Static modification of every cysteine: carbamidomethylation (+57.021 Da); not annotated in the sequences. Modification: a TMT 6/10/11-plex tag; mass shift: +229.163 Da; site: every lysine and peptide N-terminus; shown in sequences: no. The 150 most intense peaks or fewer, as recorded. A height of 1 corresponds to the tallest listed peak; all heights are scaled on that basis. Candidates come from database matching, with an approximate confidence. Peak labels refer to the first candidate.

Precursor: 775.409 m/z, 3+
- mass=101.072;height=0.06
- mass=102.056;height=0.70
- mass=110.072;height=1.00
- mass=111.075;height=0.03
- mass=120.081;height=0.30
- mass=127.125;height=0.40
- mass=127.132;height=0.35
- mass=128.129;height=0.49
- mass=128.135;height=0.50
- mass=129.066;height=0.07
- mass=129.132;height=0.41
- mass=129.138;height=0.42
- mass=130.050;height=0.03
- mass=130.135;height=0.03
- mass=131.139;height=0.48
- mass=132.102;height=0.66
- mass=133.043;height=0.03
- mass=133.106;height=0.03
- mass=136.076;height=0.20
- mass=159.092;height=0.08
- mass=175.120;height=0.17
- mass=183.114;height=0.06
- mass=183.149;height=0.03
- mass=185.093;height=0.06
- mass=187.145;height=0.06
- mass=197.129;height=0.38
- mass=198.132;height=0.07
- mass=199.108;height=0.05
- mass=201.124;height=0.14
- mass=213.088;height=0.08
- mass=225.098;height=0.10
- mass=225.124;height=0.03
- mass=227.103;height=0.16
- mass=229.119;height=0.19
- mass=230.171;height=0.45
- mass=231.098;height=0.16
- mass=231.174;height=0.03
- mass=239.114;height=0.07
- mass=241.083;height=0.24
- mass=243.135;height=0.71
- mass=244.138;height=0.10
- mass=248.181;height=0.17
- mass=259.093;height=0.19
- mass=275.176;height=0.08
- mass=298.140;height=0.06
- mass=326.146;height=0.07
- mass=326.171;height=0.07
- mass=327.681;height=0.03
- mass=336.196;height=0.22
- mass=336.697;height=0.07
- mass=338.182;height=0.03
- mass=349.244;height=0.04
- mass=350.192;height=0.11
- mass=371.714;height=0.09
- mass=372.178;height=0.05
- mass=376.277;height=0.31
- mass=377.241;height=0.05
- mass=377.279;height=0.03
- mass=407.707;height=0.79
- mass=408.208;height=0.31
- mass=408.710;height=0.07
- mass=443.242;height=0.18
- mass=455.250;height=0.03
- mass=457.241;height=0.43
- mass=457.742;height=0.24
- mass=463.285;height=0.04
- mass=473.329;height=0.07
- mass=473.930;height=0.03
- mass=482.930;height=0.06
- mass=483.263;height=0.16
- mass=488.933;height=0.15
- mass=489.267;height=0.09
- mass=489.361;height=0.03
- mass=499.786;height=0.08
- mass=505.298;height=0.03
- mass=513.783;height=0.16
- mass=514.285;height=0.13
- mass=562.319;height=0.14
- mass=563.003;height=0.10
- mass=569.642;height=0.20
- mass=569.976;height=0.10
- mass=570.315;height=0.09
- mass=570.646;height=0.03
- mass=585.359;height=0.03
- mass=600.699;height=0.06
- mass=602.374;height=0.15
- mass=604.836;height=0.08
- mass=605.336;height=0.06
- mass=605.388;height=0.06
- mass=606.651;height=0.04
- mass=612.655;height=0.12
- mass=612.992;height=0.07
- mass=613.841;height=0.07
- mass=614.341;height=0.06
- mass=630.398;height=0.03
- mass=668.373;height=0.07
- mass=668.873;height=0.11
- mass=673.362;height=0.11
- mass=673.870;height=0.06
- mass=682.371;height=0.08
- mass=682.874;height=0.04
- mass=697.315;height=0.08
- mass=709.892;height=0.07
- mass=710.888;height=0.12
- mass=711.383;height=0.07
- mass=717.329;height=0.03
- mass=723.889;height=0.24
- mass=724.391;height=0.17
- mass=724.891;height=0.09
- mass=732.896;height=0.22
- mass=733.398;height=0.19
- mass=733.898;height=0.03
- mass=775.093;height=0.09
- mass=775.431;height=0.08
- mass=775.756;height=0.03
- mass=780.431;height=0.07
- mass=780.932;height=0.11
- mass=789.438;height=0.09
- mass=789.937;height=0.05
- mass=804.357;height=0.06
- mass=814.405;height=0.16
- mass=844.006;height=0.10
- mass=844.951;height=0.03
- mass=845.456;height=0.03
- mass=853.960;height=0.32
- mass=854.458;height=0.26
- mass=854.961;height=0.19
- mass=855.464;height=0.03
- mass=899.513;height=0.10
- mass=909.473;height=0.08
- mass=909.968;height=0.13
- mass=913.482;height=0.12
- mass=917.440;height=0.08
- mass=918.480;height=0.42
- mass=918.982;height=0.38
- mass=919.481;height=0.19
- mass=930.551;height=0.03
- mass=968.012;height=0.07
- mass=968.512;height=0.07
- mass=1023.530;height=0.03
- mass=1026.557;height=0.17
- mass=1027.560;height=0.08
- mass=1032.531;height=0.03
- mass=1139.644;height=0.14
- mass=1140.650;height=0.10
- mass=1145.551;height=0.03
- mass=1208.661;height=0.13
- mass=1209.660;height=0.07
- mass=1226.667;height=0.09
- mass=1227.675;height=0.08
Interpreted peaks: y1 132.102, b1 377.241, b2 505.298, b3 562.319, b4(2+) 350.192, b5 814.405, b5(2+) 407.707, b6 913.482, b6(2+) 457.241, b7 1026.557, b7(2+) 513.783, b8 1139.644, b9 1226.667, b9(2+) 613.841, b10(2+) 682.371, b11(2+) 732.896, b12(2+) 789.438, b13(2+) 853.960, b14(2+) 918.480, b15(2+) 968.012, b16(2+) 1032.531, y2-18 243.135, y3-18 372.178, b9-18 1208.661, b9-18(2+) 604.836, b10-18(2+) 673.362, b11-18(2+) 723.889, b12-18(2+) 780.431, b13-18(2+) 844.951, b14-18(2+) 909.473, b14-17(2+) 909.968, b16-18(2+) 1023.530, a1 349.244, internal-LS-18 183.114, internal-LS 201.124, internal-SH 225.098, internal-EV 229.119, internal-EE-28 231.098, internal-HT 239.114, internal-EE-18 241.083, internal-EE 259.093, internal-SHT 326.146, internal-LSH 338.182, immonium Q 101.072, immonium E 102.056, immonium H 110.072, immonium F 120.081, cleaved tag 230.171, reporter 127.125, reporter 127.132, reporter 128.129, reporter 128.135, reporter 129.132, reporter 129.138, reporter 130.135, reporter 131.139, immonium H+i 111.075, y1+i 133.106, cleaved tag+i 231.174, y2-18+i 244.138, b5(2+)+i 408.208, b5(2+)+2i 408.710, b6(2+)+i 457.742, b7(2+)+i 514.285, b9-18(2+)+i 605.336, b9(2+)+i 614.341, b10-18(2+)+i 673.870, b10(2+)+i 682.874, b11-18(2+)+i 724.391, b11-18(2+)+2i 724.891, b11(2+)+i 733.398, b11(2+)+2i 733.898, b12-18(2+)+i 780.932, b12(2+)+i 789.937, b13-18(2+)+i 845.456, b13(2+)+i 854.458, b13(2+)+2i 854.961, b13(2+)+3i 855.464, b14(2+)+i 918.982, b14(2+)+2i 919.481, b15(2+)+i 968.512, b7+i 1027.560, b8+i 1140.650, b9-18+i 1209.660, b9+i 1227.675
Sequence: FQGHDVILSHTLEEVEEL
Confidence: 99%
Modifications: only the fixed ones | Chemical formula: C101[13C]4H163N24[15N]O34 | Calculated mass: 2323.1899 Da | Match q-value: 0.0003 | From protein: Oxidized purine nucleoside triphosphate hydrolase (NUDT1, A0A669D9F9) | Species: Oreochromis niloticus | Stretches of unproven order: none

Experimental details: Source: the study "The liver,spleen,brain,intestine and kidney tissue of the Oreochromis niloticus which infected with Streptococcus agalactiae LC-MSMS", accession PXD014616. The sample originates from Oreochromis niloticus niloticus. Experimental condition: fraction: 5. Digested with trypsin. Spectra were acquired by HCD fragmentation; the instrument was Q Exactive.